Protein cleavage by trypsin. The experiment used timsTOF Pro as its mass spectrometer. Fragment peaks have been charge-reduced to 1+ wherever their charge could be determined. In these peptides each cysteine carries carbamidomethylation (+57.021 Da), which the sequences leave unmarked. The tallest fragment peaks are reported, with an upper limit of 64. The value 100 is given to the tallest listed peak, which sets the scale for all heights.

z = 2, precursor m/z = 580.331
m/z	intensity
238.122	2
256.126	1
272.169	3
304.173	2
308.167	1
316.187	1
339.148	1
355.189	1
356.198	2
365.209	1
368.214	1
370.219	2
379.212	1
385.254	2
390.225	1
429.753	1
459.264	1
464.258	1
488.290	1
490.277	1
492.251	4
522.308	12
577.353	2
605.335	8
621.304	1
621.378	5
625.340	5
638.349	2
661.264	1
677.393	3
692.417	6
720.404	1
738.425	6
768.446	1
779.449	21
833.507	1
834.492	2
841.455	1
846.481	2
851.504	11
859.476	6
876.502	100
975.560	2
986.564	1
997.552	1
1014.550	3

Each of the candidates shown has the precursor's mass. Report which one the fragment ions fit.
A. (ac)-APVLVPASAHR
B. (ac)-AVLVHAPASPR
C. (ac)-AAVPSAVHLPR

C, that is, (ac)-AAVPSAVHLPR.

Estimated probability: 99%
Peak identities:
256.126	internal-PSA
272.169	y2
385.254	y3
390.225	y7^2+
429.753	y8-18^2+
488.290	y9^2+
492.251	internal-PSAVH
522.308	y4
605.335	internal-PSAVHL
621.378	y5
638.349	b7
692.417	y6
779.449	y7
859.476	y8-17
876.502	y8
975.560	y9